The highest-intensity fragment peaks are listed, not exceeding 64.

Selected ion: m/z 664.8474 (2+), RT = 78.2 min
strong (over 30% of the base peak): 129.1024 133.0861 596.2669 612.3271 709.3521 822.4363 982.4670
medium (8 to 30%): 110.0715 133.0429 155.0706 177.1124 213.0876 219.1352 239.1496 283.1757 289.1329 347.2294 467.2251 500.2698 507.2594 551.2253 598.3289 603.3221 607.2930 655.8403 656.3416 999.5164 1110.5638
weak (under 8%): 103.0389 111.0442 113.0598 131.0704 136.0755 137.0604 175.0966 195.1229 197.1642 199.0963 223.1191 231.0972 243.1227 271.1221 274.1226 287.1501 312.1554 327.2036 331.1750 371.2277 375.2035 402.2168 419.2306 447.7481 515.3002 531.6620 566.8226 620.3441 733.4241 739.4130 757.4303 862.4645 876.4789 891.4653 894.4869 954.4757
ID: [Acetyl]-STVHEILC[Carbamidomethyl]KLS - confident
Modifications: acetylation on the N-terminus and carbamidomethylation on C8
Chemical formula: C57H97N15O19S
Calculated monoisotopic mass: 1327.6806 Da
Precursor error: -0.3 ppm
Cleavages seen: 9 of 10
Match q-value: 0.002
Neutral mass: 1327.680 Da
Explained peaks:
| m/z | ion |
|---|---|
| 110.0715 | imm(H) |
| 133.0429 | imm(C(cam)) |
| 213.0876 | b2-H2O |
| 219.1352 | y2 |
| 231.0972 | b2 |
| 274.1226 | int(LC[Carbamidomethyl]) |
| 289.1329 | int(C[Carbamidomethyl]K) |
| 312.1554 | b3-H2O |
| 347.2294 | y3 |
| 402.2168 | int(LC[Carbamidomethyl]K) |
| 467.2251 | b4 |
| 500.2698 | y8²⁺ |
| 507.2594 | y4 |
| 515.3002 | int(ILC[Carbamidomethyl]K) |
| 596.2669 | b5 |
| 603.3221 | y5-NH3 |
| 612.3271 | b10²⁺ |
| 620.3441 | y5 |
| 655.8403 | parent-H2O²⁺ |
| 656.3416 | parent-H2O²⁺ 13C |
| 709.3521 | b6 |
| 733.4241 | y6 |
| 822.4363 | b7 |
| 862.4645 | y7 |
| 954.4757 | a8 |
| 982.4670 | b8 |
| 1110.5638 | b9 |

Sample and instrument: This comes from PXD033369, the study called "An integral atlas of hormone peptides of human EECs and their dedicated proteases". The sample derives from Homo sapiens. Conditions of this sample: genotype: CPE knockout. Proteolytic digestion was not part of the sample preparation. Recorded on Orbitrap Exploris 480.